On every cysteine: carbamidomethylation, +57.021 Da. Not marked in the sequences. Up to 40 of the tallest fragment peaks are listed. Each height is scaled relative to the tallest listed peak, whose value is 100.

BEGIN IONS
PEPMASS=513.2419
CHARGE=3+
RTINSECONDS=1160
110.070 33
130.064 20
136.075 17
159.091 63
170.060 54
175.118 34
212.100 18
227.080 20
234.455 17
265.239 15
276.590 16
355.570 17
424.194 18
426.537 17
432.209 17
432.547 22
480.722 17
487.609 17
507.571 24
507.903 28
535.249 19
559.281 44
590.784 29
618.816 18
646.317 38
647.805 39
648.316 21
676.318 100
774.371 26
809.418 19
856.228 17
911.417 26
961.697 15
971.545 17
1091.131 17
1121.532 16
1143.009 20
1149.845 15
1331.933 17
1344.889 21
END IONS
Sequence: WGPQGTHQSPSAER [secure]
Mods: none | Monoisotopic mass: 1536.7070 Da | Matched intensity: 52% | Residues whose order the peaks leave open: P3-Q4, G5-T6, P10-E13
Fragment matches: 175.118 = y1+, 559.281 = y5+, 646.317 = y6+, 774.371 = y7+, 911.417 = y8+, 535.249 = y10++, 647.805 = y12++, 432.209 = y12+++, 676.318 = y13++, 507.571 = parent-NH3+++, 424.194 = int QGTH, 110.070 = Imm-H, 159.091 = Imm-W, 432.547 = y12+++ isotope, 507.903 = parent-NH3+++ isotope

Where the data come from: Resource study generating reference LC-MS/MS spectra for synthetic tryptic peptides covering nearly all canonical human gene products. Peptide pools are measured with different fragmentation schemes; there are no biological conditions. The sample: run type: standard. Precursors were fragmented using HCD. Origin: chemical peptide synthesis.